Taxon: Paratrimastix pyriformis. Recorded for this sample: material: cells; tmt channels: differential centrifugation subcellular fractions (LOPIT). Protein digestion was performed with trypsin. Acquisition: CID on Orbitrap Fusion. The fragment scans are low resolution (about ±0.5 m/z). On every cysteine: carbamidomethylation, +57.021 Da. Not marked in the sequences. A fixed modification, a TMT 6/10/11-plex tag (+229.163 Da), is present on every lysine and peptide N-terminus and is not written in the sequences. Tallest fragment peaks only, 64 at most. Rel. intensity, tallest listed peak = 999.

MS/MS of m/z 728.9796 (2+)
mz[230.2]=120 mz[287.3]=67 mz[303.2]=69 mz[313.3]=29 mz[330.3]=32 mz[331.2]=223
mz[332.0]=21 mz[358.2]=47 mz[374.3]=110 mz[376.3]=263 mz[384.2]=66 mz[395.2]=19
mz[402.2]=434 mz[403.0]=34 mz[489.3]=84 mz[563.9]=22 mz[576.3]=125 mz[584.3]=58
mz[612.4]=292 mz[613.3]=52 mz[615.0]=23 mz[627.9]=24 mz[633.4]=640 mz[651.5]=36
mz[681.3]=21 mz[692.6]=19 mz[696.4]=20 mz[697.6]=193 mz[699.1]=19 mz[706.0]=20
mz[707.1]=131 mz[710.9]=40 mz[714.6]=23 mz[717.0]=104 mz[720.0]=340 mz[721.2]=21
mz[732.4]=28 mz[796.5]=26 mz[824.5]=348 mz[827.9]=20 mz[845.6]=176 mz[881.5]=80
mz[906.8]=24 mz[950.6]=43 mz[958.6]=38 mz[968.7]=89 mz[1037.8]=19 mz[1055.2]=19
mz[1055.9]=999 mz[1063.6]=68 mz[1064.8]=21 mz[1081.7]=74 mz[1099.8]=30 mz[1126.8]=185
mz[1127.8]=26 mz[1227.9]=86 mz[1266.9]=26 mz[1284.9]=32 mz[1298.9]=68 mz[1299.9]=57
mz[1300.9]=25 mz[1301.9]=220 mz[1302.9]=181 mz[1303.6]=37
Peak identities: y1 = 376.3, y2 = 489.3, y3 = 576.3, y4 = 633.4, y5 = 732.4, y6 = 845.6, y7 = 958.6, y8 = 1055.9, y9 = 1126.8, y9 2+ = 563.9, b1 = 331.2, b2 = 402.2, b4 = 612.4, b6 = 824.5, b7 = 881.5, b8 = 968.7, b9 = 1081.7, y1-H2O = 358.2, y5-H2O = 714.6, b2-H2O = 384.2, b8-H2O = 950.6, b9-H2O = 1063.6, a1 = 303.2, a2 = 374.3, a4 = 584.3, a5 = 697.6, parent-H2O 2+ = 720.0, b4 isotope = 613.3, b9-H2O isotope = 1064.8, y9 isotope = 1127.8
First choice: TAPLLVGSIK (confident, 99%)
Modified residues: only the fixed ones
Elemental formula: C62[13C]8H123N13[15N]2O17
Monoisotopic mass: 1455.9430 Da
Precursor mass error: +1.1 ppm
Intensity explained: 76%
Observed mass: 1455.945 Da